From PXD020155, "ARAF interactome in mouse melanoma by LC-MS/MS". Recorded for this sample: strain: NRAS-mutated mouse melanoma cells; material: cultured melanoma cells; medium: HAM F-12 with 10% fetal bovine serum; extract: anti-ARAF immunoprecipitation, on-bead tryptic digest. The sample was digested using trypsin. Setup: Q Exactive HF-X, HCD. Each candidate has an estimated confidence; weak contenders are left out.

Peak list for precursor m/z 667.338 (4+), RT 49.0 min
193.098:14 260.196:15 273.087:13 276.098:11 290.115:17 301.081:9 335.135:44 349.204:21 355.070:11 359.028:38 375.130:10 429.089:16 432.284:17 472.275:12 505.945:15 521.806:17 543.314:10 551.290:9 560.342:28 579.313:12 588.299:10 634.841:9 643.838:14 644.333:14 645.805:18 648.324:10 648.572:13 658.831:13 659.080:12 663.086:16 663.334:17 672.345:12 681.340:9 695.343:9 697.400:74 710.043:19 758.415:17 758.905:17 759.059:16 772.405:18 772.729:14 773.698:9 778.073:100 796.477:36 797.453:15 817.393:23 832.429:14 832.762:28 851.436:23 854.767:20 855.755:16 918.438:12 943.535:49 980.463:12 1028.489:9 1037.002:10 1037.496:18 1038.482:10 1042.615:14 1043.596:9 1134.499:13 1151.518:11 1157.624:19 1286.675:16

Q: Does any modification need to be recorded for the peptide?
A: No reportable modification.

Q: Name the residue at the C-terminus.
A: Lysine, written K.

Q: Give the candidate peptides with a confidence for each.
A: NGYGFINRNDTKEDVFVHQTAIK (confidence 99%)

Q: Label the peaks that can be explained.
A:
ion	m/z
y20³⁺	778.07
y6	697.40
y8	943.54
b3	335.14
y7	796.48
y21³⁺ isotope	832.76
y5	560.34
y22³⁺	851.44
y6²⁺	349.20
y10	1157.62
y18³⁺	710.04
y9²⁺	521.81
y4	432.28
parent-NH3⁴⁺ isotope	663.33
y13²⁺	758.42
y11	1286.68
parent-NH3⁴⁺	663.09
y19³⁺	759.06
y13³⁺	505.95
y2	260.20
y9	1042.62
y11²⁺	643.84
y21³⁺	832.43
b10-NH3	1134.50
y10²⁺	579.31
y17³⁺	672.35
y8²⁺	472.28
b10	1151.52
b4-NH3	375.13
y5-NH3	543.31
y11-H2O²⁺	634.84

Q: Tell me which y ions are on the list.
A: y2, y4, y5, y6, y7, y8, y9, y10, y11, y13, y17, y18, y19, y20, y21 and y22.

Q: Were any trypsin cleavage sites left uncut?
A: The sequence shows 2: after R8 and K12.

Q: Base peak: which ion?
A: That peak, m/z 778.073, is y20³⁺: the last 20 residues (GFINRNDTKEDVFVHQTAIK), charge 3+.